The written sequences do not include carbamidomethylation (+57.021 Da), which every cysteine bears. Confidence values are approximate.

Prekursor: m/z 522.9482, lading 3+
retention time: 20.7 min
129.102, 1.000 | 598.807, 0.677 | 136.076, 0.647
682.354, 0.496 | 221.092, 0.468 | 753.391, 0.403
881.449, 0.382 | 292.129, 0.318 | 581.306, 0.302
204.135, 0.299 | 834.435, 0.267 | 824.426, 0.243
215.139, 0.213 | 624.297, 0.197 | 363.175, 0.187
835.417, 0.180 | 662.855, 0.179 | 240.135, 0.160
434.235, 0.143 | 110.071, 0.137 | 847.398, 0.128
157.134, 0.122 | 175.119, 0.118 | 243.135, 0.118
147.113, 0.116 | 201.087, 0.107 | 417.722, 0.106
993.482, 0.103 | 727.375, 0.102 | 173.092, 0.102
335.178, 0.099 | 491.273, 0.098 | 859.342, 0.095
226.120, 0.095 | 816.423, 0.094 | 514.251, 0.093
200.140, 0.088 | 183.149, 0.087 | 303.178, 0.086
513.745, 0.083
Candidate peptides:
1) IEKPGAHPISFADGK [confident]
Mods: none; Chemical formula: C71H111N19O21; Monoisotopic mass: 1565.8202 Da; Intensity explained: 48%; Protein match: E3 ubiquitin-protein ligase UHRF2 (Uhrf2, Q7TMI3); Species: Mus musculus; Residues whose order the peaks leave open: P4-H7, P8-I9, S10-D13
Labelled peaks:
129.102	y1-H2O
598.807	y12^2
682.354	b13^2
204.135	y2
834.435	y8
215.139	a2
624.297	y6
363.175	int PGAH
662.855	y13^2
110.071	H immonium
243.135	b2
147.113	y1
417.722	y8^2
727.375	y14^2
226.120	int PGA
816.423	y8-H2O
Likely also present: YGAATFTSAR, 2+, precursor 522.76. Ions: y1 175.119, b2 221.092, b3 292.129, y4 434.235, y5 581.306, y7 753.391, y8 824.426, y9 881.449

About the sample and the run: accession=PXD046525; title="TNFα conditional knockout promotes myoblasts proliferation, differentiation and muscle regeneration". Biological source: Mus musculus. Experimental condition: material: primary myoblasts; genotype: floxed control (Tnf flox); time: 2 days differentiation; extract: nuclear protein fraction. Peptides were generated by digestion with trypsin. How were the spectra acquired? On Orbitrap Exploris 480, using HCD.